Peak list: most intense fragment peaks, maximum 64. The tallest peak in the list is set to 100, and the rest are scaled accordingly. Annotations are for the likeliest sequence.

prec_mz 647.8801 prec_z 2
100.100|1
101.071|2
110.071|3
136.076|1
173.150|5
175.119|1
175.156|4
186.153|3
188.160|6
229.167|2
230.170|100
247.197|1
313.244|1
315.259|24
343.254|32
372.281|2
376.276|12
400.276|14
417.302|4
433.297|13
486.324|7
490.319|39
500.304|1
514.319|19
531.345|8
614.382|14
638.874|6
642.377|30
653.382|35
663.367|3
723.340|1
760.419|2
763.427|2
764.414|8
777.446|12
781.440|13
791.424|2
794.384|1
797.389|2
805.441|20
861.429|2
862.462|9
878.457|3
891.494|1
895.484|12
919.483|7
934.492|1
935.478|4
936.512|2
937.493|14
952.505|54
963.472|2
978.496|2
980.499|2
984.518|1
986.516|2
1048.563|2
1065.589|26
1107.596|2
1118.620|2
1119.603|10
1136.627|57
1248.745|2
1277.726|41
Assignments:
ion	m/z
y1 +K[+229.1629]	376.28
y2 +G	433.30
y3 +G	490.32
y4 +Y	653.38
y5 +Q	781.44
y6 +N	895.48
y7 +G	952.51
b1 +[+229.1629]-L	343.25
b2 +G	400.28
b3 +N	514.32
b4 +Q	642.38
b5 +Y	805.44
b6 +G	862.46
b7 +G	919.48
y5-17	764.41
y6-17	878.46
y7-17	935.48
a1	315.26
a2	372.28
a3	486.32
a4	614.38
a5	777.45
a7	891.49
parent-18^2	638.87
immonium Q	101.07
immonium Y	136.08
tag ion	230.17
Potential peptides: {"[+229.1629]-LGNQYGGK[+229.1629]": "99%"}
Formula: C52[13C]8H97N13[15N]2O16
Calculated mass: 1293.7447 Da
Precursor mass error: +0.7 ppm
Matched intensity: 69%
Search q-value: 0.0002
Residues the ladder does not order: none

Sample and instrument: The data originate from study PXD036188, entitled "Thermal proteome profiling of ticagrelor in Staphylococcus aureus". The sample material stems from Staphylococcus aureus. Two-dimensional thermal proteome profiling (temperature and ticagrelor concentration) was used to find proteins whose stability or abundance changes when Staphylococcus aureus lysate or live cells are exposed to the antiplatelet drug ticagrelor. This was part of a study of drug combinations in Gram-positive bacteria, where ticagrelor synergised with cationic antibiotics. Recorded for this sample: tmt mix: ticagrelor doses and temperatures (2D thermal proteome profiling). Proteolysis was carried out with trypsin. Data acquired on Q Exactive.